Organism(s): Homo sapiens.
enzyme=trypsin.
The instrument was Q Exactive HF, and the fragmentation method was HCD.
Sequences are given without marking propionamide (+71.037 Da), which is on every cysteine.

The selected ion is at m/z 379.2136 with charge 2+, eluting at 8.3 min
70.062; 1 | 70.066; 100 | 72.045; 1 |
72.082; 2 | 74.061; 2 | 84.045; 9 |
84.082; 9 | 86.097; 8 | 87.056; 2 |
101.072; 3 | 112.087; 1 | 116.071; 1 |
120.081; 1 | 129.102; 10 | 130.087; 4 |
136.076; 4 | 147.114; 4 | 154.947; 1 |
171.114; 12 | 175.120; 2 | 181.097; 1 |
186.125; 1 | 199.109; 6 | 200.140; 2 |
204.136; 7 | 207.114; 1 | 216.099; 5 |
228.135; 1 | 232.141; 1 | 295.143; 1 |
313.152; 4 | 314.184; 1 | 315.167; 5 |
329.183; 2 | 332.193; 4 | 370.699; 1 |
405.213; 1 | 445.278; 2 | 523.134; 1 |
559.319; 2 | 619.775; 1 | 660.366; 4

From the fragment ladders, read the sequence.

Precursor: m/z 379.2136; charge: 2+; neutral mass: 756.413 Da.

y ions, from the C-terminus, starting at water plus a proton (19.018):
y1 147.114: +128.096 = K
y2 204.136: +57.022 = G
y3 332.193: +128.057 = Q
y4 445.278: +113.085 = L/I
y5 559.319: +114.041 = N
y6 660.366: +101.047 = T
Beyond the last y ion, up to the whole peptide (MH+): 97.05 = P

Reading the b ions from the N-terminus, with a proton (1.007) as the start:
b2 199.109: +198.102 = a gap that could be P + T
b3 313.152: +114.043 = N

The match is PTNLQGK (calculated mass 756.413 Da). Telling L from I takes more than these masses.

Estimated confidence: 0.99
Interpreted peaks: 70.066 is immonium P, 171.114 is a2, 129.102 is y1-H2O, 84.082 is immonium K-NH3, 84.045 is immonium Q-NH3, 86.097 is immonium L/I, 204.136 is y2, 199.109 is b2, 216.099 is internal TN, 315.167 is y3-NH3, 147.114 is y1, 332.193 is y3, 313.152 is b3, 130.087 is y1-NH3, 660.366 is y6, 101.072 is immonium Q, 559.319 is y5, 200.140 is internal NL-CO, 445.278 is y4, 329.183 is internal TNL, 74.061 is immonium T, 87.056 is immonium N, 370.699 is precursor-NH3²⁺, 186.125 is y2-H2O, 228.135 is internal NL, 295.143 is b3-H2O, 314.184 is y3-H2O, 181.097 is b2-H2O